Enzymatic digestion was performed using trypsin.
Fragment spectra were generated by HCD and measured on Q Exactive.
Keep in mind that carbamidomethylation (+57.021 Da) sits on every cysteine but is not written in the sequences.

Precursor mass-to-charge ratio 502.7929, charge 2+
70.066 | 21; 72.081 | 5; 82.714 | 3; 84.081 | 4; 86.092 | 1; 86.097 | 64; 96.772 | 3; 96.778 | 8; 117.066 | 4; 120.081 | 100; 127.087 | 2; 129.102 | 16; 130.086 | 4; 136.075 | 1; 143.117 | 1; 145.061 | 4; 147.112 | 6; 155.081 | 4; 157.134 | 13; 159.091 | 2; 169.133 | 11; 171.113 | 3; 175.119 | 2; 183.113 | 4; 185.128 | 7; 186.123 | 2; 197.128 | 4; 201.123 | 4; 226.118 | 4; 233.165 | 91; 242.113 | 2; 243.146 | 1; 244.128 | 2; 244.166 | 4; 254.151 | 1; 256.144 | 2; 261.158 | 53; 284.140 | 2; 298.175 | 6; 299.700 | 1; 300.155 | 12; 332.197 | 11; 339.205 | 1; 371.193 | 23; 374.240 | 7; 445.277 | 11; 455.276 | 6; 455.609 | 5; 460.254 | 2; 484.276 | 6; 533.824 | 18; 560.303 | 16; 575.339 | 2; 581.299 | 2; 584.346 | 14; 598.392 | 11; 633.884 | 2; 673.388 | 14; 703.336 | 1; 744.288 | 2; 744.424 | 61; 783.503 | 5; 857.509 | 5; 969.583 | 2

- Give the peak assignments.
  V immonium	72.081
K-NH3 immonium	84.081
L/I immonium	86.097
F immonium	120.081
y1-H2O	129.102
y1-NH3	130.086
int(AV-CO)	143.117
y1	147.112
int(LA-CO)	157.134
int(AV)	171.113
int(LA)	185.128
a2	233.165
b2-H2O	243.146
b2	261.158
int(AID)	300.155
b3	332.197
int(AIDA)	371.193
y3	374.240
b4	445.277
b5	560.303
y6	673.388
y7	744.424
y8	857.509

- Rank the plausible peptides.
  FLAIDAVQK
Est. probability: 99%
Runners-up: none
Likely interfering peptide: SGPVTPWGKPALGLK (3+, m/z 503.29): b2 145.061, b3 242.113, y6 598.392, y8 783.503, y9 969.583